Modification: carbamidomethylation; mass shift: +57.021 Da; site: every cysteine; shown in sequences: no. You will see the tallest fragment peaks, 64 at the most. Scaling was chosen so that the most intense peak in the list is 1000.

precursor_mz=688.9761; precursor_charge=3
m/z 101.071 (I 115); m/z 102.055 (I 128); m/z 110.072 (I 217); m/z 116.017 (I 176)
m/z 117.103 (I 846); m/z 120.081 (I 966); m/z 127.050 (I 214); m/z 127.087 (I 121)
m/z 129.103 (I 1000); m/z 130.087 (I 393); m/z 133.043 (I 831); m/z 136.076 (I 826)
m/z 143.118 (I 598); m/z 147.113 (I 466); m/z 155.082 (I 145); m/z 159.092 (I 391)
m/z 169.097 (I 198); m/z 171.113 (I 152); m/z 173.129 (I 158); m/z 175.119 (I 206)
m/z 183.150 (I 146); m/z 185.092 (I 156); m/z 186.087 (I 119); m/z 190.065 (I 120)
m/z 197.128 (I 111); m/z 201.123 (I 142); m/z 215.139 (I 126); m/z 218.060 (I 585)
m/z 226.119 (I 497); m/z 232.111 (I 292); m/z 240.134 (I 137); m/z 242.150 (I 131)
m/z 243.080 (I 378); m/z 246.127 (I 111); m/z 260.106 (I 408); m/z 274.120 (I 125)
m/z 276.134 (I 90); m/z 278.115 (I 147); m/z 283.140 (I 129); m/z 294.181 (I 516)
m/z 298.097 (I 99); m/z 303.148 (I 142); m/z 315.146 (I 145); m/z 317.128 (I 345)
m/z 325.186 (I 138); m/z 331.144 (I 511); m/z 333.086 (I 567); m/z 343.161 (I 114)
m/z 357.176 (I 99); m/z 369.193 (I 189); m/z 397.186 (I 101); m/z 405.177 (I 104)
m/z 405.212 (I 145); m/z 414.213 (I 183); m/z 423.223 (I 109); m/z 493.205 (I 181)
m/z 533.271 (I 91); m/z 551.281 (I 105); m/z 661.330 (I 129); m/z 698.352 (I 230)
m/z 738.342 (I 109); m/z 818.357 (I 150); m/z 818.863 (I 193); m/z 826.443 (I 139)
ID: VCGLCGDYNAEKFQEFK
Conf.: 0.99
Close rivals: n/a
Molecular formula: C90H133N23O29S2
Precursor error: -0.8 ppm
Cleavages seen: 10 of 16
Neutral mass: 2063.906 Da
Interpreted peaks: 101.071: Imm-Q, 102.055: Imm-E, 120.081: Imm-F, 129.103: y1-H2O+, 130.087: y1-NH3+, 133.043: Imm-C(cam), 136.076: Imm-Y, 147.113: y1+, 232.111: a2+, 260.106: b2+, 294.181: y2+, 317.128: b3+, 331.144: int(CGL), 333.086: int(CGD), 405.177: int(FQE), 405.212: y3-H2O+, 423.223: y3+, 533.271: y4-H2O+, 551.281: y4+, 698.352: y5+, 738.342: y12++, 818.357: y13++, 818.863: y13++ iso1, 826.443: y6+

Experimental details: Biological source: Macrostomum lignano. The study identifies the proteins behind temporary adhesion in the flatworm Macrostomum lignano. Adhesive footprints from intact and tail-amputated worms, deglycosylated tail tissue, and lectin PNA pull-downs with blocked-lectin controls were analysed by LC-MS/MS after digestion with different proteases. Conditions of this sample: strain: DV1. Digestion: trypsin. Fragmentation by HCD; spectra measured on Q Exactive.